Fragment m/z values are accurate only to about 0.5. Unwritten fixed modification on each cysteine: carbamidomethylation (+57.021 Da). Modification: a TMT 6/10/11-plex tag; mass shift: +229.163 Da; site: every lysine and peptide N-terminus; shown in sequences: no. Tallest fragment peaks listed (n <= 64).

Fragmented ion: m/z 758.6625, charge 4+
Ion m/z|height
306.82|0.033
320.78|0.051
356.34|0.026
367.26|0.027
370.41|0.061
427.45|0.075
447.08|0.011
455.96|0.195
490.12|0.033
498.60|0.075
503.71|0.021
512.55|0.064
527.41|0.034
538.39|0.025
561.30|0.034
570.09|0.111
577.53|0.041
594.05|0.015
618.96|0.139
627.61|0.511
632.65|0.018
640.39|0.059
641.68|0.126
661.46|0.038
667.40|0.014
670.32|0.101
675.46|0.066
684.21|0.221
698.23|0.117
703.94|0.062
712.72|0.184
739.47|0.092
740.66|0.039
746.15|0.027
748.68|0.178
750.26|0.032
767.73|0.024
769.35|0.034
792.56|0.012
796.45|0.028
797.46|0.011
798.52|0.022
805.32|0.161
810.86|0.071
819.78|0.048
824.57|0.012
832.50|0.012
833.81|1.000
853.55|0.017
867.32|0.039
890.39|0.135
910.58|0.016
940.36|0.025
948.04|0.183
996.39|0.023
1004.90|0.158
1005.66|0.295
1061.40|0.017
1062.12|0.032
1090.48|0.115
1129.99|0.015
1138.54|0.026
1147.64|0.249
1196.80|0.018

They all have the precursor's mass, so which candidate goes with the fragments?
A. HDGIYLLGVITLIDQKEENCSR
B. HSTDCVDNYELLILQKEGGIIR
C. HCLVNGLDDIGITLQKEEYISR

Result: C, HCLVNGLDDIGITLQKEEYISR. Matched b and y ions per candidate: 10 for A, 6 for B and 38 for C.

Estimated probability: 99%
Peak annotations: 538.39 -> y4, 796.45 -> y6, 577.53 -> y7²⁺, 641.68 -> y8²⁺, 698.23 -> y9²⁺, 748.68 -> y10²⁺, 805.32 -> y11²⁺, 833.81 -> y12²⁺, 890.39 -> y13²⁺, 1004.90 -> y15²⁺, 670.32 -> y15³⁺, 1090.48 -> y17²⁺, 367.26 -> b1, 527.41 -> b2, 640.39 -> b3, 320.78 -> b3²⁺, 739.47 -> b4, 370.41 -> b4²⁺, 427.45 -> b5²⁺, 455.96 -> b6²⁺, 1138.54 -> b8, 570.09 -> b8²⁺, 627.61 -> b9²⁺, 684.21 -> b10²⁺, 712.72 -> b11²⁺, 740.66 -> b4 M+1, 797.46 -> y6 M+1